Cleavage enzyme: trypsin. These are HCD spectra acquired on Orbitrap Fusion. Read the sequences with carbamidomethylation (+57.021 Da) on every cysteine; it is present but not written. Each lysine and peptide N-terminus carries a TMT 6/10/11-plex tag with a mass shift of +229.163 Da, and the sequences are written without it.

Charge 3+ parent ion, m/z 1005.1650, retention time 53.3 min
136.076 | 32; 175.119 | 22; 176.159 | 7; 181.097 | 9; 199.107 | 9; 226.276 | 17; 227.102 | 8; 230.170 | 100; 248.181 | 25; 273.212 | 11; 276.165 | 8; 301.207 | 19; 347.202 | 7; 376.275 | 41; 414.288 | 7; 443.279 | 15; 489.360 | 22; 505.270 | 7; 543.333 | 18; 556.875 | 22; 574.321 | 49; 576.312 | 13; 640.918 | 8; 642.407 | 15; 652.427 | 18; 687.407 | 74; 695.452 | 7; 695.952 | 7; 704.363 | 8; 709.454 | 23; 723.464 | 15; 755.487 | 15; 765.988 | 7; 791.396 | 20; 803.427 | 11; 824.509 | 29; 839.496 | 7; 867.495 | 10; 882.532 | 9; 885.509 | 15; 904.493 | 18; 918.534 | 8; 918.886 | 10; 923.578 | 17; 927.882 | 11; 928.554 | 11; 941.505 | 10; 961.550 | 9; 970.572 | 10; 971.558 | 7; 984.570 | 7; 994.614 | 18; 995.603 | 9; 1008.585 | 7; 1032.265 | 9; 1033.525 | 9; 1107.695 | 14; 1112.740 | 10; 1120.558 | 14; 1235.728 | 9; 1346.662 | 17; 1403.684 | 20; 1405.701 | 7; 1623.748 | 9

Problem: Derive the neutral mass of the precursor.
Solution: Evaluating 3 × (m/z − 1.00728) gives 3012.473 Da.

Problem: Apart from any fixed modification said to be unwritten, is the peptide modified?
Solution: Negative.

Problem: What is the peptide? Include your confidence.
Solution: AAAMLPTVGEGYGYGPESELSQASAATR
Conf.: high, 99%
Close rivals: none in contention

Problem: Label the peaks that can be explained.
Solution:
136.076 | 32 imm. Y; 175.119 | 22 y1; 176.159 | 7 unknown; 181.097 | 9 unknown; 199.107 | 9 unknown; 226.276 | 17 unknown; 227.102 | 8 unknown; 230.170 | 100 whole tag; 248.181 | 25 unknown; 273.212 | 11 a1; 276.165 | 8 y2; 301.207 | 19 b1; 347.202 | 7 y3; 376.275 | 41 unknown; 414.288 | 7 unknown; 443.279 | 15 b3; 489.360 | 22 unknown; 505.270 | 7 y5; 543.333 | 18 unknown; 556.875 | 22 unknown; 574.321 | 49 b4; 576.312 | 13 y6; 640.918 | 8 unknown; 642.407 | 15 unknown; 652.427 | 18 unknown; 687.407 | 74 b5; 695.452 | 7 unknown; 695.952 | 7 unknown; 704.363 | 8 y7; 709.454 | 23 unknown; 723.464 | 15 unknown; 755.487 | 15 unknown; 765.988 | 7 unknown; 791.396 | 20 y8; 803.427 | 11 unknown; 824.509 | 29 unknown; 839.496 | 7 unknown; 867.495 | 10 b7-H2O; 882.532 | 9 unknown; 885.509 | 15 b7; 904.493 | 18 y9; 918.534 | 8 unknown; 918.886 | 10 unknown; 923.578 | 17 unknown; 927.882 | 11 unknown; 928.554 | 11 unknown; 941.505 | 10 unknown; 961.550 | 9 unknown; 970.572 | 10 unknown; 971.558 | 7 unknown; 984.570 | 7 b8; 994.614 | 18 unknown; 995.603 | 9 unknown; 1008.585 | 7 unknown; 1032.265 | 9 unknown; 1033.525 | 9 y10; 1107.695 | 14 unknown; 1112.740 | 10 unknown; 1120.558 | 14 y11; 1235.728 | 9 unknown; 1346.662 | 17 y13; 1403.684 | 20 y14; 1405.701 | 7 unknown; 1623.748 | 9 y16

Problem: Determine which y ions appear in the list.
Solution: y1, y2, y3, y5, y6, y7, y8, y9, y10, y11, y13, y14 and y16.

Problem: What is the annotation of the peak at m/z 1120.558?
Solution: m/z 1120.558 corresponds to y11, i.e. the last 11 residues (SELSQASAATR), charge 1+.

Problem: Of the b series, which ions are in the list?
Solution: b1, b3, b4, b5, b7 and b8.